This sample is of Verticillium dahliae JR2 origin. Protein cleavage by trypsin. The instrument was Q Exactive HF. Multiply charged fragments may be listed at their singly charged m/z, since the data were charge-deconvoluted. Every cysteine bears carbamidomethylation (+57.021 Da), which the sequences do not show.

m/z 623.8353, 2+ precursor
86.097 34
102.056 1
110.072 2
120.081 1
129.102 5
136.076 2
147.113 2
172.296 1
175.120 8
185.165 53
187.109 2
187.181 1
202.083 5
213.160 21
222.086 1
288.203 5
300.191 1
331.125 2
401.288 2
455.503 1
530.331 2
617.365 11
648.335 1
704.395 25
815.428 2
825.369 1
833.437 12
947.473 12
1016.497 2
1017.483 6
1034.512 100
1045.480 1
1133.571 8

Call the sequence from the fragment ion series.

Neutral precursor mass: 1245.656 Da, from m/z 623.8353 at charge 2+.

In the y series, reading runs from the C-terminus and begins at water plus a proton (19.018):
y1 175.120: +156.102 = R
y2 288.203: +113.083 = L/I
y3 401.288: +113.085 = L/I
y4 530.331: +129.043 = E
y5 617.365: +87.034 = S
y6 704.395: +87.030 = S
y7 833.437: +129.042 = E
y8 947.473: +114.036 = N
y9 1034.512: +87.039 = S
y10 1133.571: +99.059 = V
Between the last y ion and the whole peptide (MH+): 113.09 = L/I

From the N-terminus, the b series, with one proton (1.007) as its origin:
b2 213.160: +212.153 = a gap (could be L/I + V, in either order)
b3 300.191: +87.031 = S

The peptide comes out as IVSNESSEILR, calculated mass 1245.656 Da. Caveat: nothing in these steps tells L from I.

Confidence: 99%
Matched peaks: y(1) at 175.120 | y(2) at 288.203 | y(3) at 401.288 | y(4) at 530.331 | y(5) at 617.365 | y(6) at 704.395 | y(7) at 833.437 | y(8) at 947.473 | y(9) at 1034.512 | y(10) at 1133.571 | b(2) at 213.160 | b(3) at 300.191 | y(7)-H2O at 815.428 | y(9)-H2O at 1016.497 | y(9)-NH3 at 1017.483 | a(2) at 185.165 | int(VS) at 187.109 | int(SN) at 202.083 | int(SNE) at 331.125 | Imm-L/I at 86.097 | Imm-E at 102.056